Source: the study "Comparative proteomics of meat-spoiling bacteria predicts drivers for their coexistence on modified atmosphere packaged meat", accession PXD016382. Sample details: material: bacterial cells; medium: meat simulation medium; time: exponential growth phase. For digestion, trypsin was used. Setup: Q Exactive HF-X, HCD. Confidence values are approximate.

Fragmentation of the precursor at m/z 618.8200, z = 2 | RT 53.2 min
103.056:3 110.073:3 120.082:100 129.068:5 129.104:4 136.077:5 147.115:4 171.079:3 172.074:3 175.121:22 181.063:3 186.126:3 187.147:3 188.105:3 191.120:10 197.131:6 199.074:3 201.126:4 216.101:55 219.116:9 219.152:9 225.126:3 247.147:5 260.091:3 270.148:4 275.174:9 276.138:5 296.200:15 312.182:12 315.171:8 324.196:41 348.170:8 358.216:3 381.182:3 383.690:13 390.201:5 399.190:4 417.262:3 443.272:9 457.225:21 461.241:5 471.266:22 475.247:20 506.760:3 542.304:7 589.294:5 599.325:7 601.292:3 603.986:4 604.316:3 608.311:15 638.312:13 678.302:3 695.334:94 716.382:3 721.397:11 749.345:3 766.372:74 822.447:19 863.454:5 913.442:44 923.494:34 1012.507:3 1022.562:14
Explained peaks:
imm H: 110.073
imm F: 120.082
int. AG: 129.068
imm Y: 136.077
y1: 175.121
int. FA-CO: 191.120
a2: 197.131
int. FA: 219.116
int. VF-CO: 219.152
b2: 225.126
int. VF: 247.147
int. FAG: 276.138
a3: 296.200
y2: 312.182
b3: 324.196
y5²⁺: 348.170
y6²⁺: 383.690
a4: 443.272
y7²⁺: 457.225
b4: 471.266
y3: 475.247
y8²⁺: 506.760
b5: 542.304
b6: 599.325
y4: 638.312
y5-NH3: 678.302
y5: 695.334
y6-NH3: 749.345
y6: 766.372
y7: 913.442
y8: 1012.507
Interpretation: [-17.0265]-QLVFAGYYHR
Certainty: 99%
Competing matches: nothing close
Mods: cyclisation to pyroglutamate on the N-terminus; Monoisotopic mass: 1235.6087 Da; Precursor error: +13.5 ppm; Observed mass: 1235.625 Da; Residues the ladder does not order: Q1-L2